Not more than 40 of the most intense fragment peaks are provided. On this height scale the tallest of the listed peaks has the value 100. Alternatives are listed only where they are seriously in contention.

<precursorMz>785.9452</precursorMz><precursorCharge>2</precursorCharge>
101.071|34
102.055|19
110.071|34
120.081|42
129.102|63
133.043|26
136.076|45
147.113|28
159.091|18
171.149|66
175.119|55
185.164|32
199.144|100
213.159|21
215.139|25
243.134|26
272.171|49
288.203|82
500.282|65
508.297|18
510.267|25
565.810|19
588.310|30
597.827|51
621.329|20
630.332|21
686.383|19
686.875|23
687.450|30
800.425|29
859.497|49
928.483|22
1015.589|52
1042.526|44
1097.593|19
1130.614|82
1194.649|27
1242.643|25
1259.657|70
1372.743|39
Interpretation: VVIEDGVGDAVLTRK (prob. 0.99)
Modified residues: none; Calculated mass: 1569.8726 Da; Precursor mass error: +2.1 ppm; Matched intensity: 52%; Bond coverage: 7 of 14; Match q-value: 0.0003; Organism: Mus musculus
Fragment ions: 102.055 immonium E, 129.102 y1-H2O, 147.113 y1, 171.149 a2, 185.164 int. VI-CO, 199.144 b2, 213.159 int. VI, 215.139 int. LT, 243.134 int. IE, 508.297 y10++, 565.810 y11++, 621.329 y12-H2O++, 630.332 y12++, 686.875 y13++, 687.450 y6, 859.497 y8, 1015.589 y10, 1130.614 y11, 1259.657 y12, 1372.743 y13
Likely interfering peptide: LGC(cam)SLNQNSVPDIR (2+), giving 175.119 y1, 288.203 y2, 500.282 y4, 686.383 y6, 800.425 y7, 928.483 y8, 1042.526 y9, 1242.643 y11

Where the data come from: Source species: Mus musculus. Proteins from plasma digested with trypsin, peptides fractionated offline (Dionex Ultimate 3000), separated by Easy-nLC 1200 and measured on Orbitrap Exploris 480 or Q Exactive HF; DDA library runs, DIA for samples. The sample: material: blood plasma. Cleaved with trypsin. Note that fragmentation was by HCD.